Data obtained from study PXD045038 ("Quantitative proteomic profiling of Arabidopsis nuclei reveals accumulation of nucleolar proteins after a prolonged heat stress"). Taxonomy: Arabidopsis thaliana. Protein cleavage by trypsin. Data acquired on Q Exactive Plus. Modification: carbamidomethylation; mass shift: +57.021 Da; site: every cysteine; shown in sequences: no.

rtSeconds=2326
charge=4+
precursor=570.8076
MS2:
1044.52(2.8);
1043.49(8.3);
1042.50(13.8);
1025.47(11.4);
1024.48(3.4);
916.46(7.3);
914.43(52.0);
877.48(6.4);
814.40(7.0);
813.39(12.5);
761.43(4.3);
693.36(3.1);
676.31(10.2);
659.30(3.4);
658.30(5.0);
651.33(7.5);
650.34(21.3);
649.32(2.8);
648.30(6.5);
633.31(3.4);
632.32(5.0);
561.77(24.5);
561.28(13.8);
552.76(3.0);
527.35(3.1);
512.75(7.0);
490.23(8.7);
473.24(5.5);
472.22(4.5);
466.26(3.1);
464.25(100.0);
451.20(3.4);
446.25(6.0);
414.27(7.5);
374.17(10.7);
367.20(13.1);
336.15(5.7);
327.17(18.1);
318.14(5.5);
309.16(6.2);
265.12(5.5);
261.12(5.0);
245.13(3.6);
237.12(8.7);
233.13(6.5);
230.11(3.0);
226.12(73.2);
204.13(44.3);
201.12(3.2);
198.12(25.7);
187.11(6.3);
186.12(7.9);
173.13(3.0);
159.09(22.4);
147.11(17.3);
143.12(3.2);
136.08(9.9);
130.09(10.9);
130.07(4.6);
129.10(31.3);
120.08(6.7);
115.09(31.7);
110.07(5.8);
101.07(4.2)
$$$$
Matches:
* VDWKETPEAHVFKADLPGLK 0.60
Measured neutral mass: 2279.201 Da
Fragment ions: 110.07 immonium H; 120.08 immonium F; 129.10 y1-H2O; 130.09 y1-NH3; 147.11 y1; 159.09 immonium W; 187.11 a2; 414.27 y4; 527.35 y5; 761.43 y14 2+